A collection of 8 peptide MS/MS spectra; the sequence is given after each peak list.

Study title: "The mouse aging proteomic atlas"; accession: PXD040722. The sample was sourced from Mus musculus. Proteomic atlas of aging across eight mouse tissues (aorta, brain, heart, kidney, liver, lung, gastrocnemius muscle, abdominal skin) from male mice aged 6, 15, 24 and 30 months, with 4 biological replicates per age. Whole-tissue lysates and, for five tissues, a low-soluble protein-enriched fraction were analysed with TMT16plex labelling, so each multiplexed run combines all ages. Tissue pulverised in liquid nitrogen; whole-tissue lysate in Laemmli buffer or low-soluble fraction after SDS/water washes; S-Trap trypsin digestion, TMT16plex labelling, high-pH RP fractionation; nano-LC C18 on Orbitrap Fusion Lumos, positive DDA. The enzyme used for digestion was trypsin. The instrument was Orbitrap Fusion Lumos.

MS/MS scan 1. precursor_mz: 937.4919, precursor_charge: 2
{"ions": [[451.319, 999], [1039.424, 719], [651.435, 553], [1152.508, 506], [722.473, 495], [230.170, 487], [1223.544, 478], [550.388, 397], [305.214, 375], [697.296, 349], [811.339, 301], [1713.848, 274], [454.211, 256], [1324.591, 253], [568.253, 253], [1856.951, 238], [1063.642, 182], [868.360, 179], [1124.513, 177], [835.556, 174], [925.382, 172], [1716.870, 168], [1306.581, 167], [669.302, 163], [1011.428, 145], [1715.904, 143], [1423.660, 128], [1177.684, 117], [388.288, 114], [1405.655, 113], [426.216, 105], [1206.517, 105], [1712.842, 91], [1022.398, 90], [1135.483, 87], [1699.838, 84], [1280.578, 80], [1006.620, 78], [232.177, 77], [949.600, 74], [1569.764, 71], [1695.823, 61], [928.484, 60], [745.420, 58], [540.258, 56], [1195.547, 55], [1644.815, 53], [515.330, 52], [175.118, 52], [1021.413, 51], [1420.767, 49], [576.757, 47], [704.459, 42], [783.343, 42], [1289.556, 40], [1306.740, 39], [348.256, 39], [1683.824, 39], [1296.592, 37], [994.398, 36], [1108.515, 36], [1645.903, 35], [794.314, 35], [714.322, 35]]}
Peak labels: y1 451.319, y2 550.388, y3 651.435, y4 722.473, y5 835.556, y6 949.600, y7 1006.620, y8 1063.642, y9 1177.684, y11 1420.767, b1 454.211, b2 568.253, b3 697.296, b4 811.339, b5 868.360, b6 925.382, b7 1039.424, b8 1152.508, b9 1223.544, b10 1324.591, b11 1423.660, y4-H2O 704.459, b4-NH3 794.314, b7-H2O 1021.413, b7-NH3 1022.398, b8-NH3 1135.483, b9-NH3 1206.517, b10-H2O 1306.581, b11-H2O 1405.655, a1 426.216, a2 540.258, a3 669.302, a4 783.343, a7 1011.428, a8 1124.513, a9 1195.547, a10 1296.592, precursor-H2O^2+ 928.484, cleaved tag 305.214
What it could be:
  [+304.2071]-C[+45.9877]NENGGNLATVK[+304.2071] [0.90]

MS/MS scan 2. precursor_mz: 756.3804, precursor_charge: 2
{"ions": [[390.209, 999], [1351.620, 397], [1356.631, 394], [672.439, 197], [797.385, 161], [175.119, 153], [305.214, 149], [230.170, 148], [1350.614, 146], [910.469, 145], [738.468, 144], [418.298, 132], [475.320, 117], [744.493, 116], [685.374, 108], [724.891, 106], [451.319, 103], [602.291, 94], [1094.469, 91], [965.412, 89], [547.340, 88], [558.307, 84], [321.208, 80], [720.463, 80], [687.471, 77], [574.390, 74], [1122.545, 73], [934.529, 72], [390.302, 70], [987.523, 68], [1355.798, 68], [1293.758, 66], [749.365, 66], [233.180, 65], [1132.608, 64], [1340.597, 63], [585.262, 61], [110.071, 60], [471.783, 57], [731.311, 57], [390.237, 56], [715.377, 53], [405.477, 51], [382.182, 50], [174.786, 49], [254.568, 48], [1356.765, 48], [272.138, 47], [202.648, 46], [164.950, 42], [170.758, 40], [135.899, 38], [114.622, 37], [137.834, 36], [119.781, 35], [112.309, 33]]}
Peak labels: y1 175.119, y4 390.209, y6 602.291, y7 715.377, y9 965.412, y10 1094.469, b1 418.298, b2 547.340, b4 797.385, b5 910.469, b7 1122.545, y6-NH3 585.262, a1 390.302, cleaved tag 305.214
What it could be:
  [+304.2071]-LEC[+45.9877]TLPDGTGR [0.90]

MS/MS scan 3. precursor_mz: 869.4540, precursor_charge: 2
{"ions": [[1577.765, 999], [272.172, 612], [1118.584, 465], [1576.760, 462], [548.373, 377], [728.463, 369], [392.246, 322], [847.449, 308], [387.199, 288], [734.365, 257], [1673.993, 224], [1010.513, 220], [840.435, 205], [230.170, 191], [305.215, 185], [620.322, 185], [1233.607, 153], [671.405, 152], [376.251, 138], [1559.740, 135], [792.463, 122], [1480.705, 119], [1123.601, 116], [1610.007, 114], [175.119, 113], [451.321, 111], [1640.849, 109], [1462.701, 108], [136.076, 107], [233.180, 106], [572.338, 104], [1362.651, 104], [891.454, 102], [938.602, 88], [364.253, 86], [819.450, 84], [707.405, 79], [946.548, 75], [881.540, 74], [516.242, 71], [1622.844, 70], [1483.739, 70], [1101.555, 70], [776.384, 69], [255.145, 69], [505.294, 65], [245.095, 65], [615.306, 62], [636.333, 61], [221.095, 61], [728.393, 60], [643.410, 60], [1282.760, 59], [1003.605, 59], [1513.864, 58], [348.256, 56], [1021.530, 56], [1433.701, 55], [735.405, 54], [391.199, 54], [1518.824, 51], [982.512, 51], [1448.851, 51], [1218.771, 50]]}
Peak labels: y2 272.172, y3 387.199, y4 516.242, y5 615.306, y6 728.393, y7 891.454, y9 1118.584, y10 1233.607, y11 1362.651, b1 376.251, b2 505.294, b3 620.322, b4 734.365, b5 847.449, b6 1010.513, b7 1123.601, b11 1622.844, y2-NH3 255.145, y9-NH3 1101.555, a1 348.256, a5 819.450, a6 982.512, internal NIY 391.199, imm Y 136.076, cleaved tag 305.215
What it could be:
  [TMTpro]-AEDNIYIVEDRP [0.99]
Explained intensity: 41% | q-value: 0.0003

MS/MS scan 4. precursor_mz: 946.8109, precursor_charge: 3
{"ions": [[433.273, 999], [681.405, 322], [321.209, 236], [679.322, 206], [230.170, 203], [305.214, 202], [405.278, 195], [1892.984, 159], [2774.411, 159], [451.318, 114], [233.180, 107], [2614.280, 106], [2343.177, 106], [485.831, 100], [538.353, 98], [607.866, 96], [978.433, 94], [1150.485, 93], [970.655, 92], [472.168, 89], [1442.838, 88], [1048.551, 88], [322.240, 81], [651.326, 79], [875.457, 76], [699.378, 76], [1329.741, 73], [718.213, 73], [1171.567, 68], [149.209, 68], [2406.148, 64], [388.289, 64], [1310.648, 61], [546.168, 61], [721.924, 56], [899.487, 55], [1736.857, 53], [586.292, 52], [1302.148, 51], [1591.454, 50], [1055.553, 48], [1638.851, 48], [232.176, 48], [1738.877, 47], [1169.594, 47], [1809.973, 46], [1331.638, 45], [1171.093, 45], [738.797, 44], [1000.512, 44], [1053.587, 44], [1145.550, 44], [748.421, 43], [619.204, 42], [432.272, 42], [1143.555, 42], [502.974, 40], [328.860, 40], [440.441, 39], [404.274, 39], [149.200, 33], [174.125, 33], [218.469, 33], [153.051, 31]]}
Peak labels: y1 451.318, y2 538.353, y3 970.655, y3^2+ 485.831, y5^2+ 607.866, y6 1329.741, y7 1442.838, y7^2+ 721.924, y16 2406.148, b1 433.273, b3 679.322, b6 978.433, b8 1150.485, a1 405.278, a3 651.326, internal PSDGD 472.168, internal PC[+45.9877]PSD 546.168, internal PSDGDM[+15.9949] 619.204, cleaved tag 305.214
What it could be:
  [+304.2071]-QPC[+45.9877]PSDGDM[+15.9949]VIDEDK[+304.2071]SK[+304.2071] [0.90]

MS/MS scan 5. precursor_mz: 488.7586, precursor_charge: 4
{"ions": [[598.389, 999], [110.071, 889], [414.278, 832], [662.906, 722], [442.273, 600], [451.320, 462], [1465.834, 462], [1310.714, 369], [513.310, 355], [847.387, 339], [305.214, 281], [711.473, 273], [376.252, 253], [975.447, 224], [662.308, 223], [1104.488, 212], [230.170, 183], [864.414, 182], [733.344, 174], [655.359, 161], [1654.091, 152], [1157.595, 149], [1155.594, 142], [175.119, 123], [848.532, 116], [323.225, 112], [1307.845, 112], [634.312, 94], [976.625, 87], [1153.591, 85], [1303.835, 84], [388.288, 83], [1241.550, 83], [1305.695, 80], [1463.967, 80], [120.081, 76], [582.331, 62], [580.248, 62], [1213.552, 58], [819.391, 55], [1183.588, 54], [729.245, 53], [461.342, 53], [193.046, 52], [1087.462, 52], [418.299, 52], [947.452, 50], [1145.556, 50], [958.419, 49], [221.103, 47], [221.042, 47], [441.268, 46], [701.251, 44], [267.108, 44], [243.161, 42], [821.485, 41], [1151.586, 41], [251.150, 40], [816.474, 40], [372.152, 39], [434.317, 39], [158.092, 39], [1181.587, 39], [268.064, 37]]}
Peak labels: y1 451.320, y2 598.389, y3 711.473, y4 848.532, b1 442.273, b2 513.310, b3 662.308, b4 733.344, b5 847.387, b6 975.447, b7 1104.488, b8 1241.550, b6-NH3 958.419, b7-NH3 1087.462, a1 414.278, a3 634.312, a5 819.391, a6 947.452, a8 1213.552, internal AC[+45.9877]-CO 193.046, internal AC[+45.9877] 221.042, internal HI 251.150, internal EH 267.108, internal NQE 372.152, imm H 110.071, imm F 120.081, cleaved tag 305.214
What it could be:
  [+304.2071]-HAC[+45.9877]ANQEHIFK[+304.2071] [0.90]

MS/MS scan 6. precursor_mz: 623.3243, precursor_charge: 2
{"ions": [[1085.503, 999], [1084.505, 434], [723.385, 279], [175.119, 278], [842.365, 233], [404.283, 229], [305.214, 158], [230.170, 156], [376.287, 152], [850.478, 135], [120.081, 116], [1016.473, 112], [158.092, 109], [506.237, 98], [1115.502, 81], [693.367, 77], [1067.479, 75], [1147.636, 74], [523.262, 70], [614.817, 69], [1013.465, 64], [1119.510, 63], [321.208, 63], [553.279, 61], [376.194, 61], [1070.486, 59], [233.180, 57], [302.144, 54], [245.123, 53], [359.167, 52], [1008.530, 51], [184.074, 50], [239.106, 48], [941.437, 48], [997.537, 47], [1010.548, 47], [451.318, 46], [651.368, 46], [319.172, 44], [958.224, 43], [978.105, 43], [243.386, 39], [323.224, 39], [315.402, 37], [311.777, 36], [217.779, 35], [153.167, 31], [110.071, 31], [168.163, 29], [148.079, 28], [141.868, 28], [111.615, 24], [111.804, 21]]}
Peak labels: y1 175.119, y3 319.172, y4 376.194, y5 523.262, y7 693.367, y8 842.365, b1 404.283, b2 553.279, b4 723.385, y1-NH3 158.092, y2-NH3 245.123, y3-NH3 302.144, y4-NH3 359.167, y5-NH3 506.237, a1 376.287, imm F 120.081, cleaved tag 305.214
What it could be:
  [+304.2071]-VC[+45.9877]AVFGGSR [0.90]

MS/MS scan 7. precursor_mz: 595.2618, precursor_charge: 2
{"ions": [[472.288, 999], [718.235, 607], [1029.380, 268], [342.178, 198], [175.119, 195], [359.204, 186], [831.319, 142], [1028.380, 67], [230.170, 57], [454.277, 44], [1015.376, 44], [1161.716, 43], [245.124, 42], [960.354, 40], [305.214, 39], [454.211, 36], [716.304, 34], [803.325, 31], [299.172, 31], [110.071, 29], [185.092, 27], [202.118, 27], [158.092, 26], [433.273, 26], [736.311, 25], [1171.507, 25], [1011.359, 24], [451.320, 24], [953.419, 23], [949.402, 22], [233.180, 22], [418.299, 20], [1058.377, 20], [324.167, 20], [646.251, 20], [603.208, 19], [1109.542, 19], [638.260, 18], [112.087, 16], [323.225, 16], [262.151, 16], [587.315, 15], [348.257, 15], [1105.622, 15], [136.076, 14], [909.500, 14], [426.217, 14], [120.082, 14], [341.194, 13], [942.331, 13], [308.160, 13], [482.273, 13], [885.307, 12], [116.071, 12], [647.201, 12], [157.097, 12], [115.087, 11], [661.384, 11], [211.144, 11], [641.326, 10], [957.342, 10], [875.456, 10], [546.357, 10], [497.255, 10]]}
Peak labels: y1 175.119, y2 262.151, y3 359.204, y4 472.288, y5 587.315, y6 736.311, b1 454.211, b2 603.208, b3 718.235, b4 831.319, y1-NH3 158.092, y2-NH3 245.124, y3-H2O 341.194, y3-NH3 342.178, y4-H2O 454.277, a1 426.217, a4 803.325, internal PS-CO 157.097, internal PS 185.092, internal IP 211.144, imm R-NH3 112.087, cleaved tag 305.214
What it could be:
  [+304.2071]-C[+45.9877]C[+45.9877]DIPSR [0.90]

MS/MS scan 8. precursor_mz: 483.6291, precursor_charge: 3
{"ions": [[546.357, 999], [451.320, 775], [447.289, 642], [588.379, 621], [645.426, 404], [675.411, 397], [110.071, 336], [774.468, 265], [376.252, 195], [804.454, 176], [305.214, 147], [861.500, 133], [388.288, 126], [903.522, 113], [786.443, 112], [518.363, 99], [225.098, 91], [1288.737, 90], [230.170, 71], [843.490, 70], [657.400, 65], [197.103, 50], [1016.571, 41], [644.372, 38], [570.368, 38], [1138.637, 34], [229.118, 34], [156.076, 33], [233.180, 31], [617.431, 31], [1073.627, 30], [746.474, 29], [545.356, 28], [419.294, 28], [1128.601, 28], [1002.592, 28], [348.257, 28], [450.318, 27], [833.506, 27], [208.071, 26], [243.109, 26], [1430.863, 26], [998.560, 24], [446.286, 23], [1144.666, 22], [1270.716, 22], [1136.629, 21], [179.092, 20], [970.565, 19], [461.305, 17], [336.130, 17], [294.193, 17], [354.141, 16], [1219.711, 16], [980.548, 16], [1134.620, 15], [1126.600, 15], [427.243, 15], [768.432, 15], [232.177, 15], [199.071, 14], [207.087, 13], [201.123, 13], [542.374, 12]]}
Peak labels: y1 451.320, y2 588.379, y3 675.411, y4 804.454, y5 903.522, y6 1002.592, y7 1073.627, b1 376.252, b2 447.289, b3 546.357, b4 645.426, b5 774.468, b6 861.500, b7 998.560, y2-H2O 570.368, y3-H2O 657.400, y4-H2O 786.443, b6-H2O 843.490, b7-H2O 980.548, a1 348.257, a2 419.294, a3 518.363, a4 617.431, a5 746.474, a6 833.506, a7 970.565, internal SH-CO 197.103, internal VE-CO 201.123, internal SH-H2O 207.087, internal SH 225.098, internal VE 229.118, internal ESH-H2O 336.130, internal ESH 354.141, imm H 110.071, cleaved tag 305.214
What it could be:
  [TMTpro]-AAVVESHK[TMTpro] [0.99]
Explained intensity: 87% | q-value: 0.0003